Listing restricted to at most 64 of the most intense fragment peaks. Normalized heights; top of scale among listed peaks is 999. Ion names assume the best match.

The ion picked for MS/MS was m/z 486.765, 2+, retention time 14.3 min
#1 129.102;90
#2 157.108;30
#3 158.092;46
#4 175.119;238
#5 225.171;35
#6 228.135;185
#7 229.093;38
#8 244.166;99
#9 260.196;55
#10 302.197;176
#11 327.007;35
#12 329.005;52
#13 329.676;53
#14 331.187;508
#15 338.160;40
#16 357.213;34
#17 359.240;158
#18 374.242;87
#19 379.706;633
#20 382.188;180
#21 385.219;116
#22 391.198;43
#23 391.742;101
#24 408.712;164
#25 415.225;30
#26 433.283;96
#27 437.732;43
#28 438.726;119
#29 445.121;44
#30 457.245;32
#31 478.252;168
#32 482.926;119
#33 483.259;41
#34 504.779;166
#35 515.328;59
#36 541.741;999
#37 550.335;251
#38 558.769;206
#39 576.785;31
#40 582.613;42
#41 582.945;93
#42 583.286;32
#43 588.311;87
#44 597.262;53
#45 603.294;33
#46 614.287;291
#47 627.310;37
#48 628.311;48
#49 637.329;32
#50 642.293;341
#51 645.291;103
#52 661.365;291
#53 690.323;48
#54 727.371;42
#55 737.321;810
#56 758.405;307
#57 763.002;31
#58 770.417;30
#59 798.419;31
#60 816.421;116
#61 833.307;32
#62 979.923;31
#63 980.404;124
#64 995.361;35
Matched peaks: 175.119 = y1, 359.240 = y3, 588.311 = y5, 816.421 = y7, 408.712 = y7++, 385.219 = b3, 614.287 = b5, 727.371 = b6, 798.419 = b7, 157.108 = y1-H2O, 158.092 = y1-NH3, 457.245 = y4-NH3, 597.262 = b5-NH3, 391.198 = b7-NH3++, 770.417 = a7, 478.252 = precursor-NH3++
Potential peptides:
- RIDNDLAR (very likely)
Elemental formula: C39H69N15O14; Calculated monoisotopic mass: 971.5148 Da; Cleavages seen: 5 of 7; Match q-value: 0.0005; Protein: Catalase B (catB, Q92405); Position in protein: 523-530; Observed mass: 971.515 Da; Stretches of unproven order: I2-D3, N4-D5

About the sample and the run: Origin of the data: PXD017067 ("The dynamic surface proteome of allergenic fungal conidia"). Sample conditions: material: resting conidia. Digestion was done with trypsin. Mass spectrometer used: Q Exactive.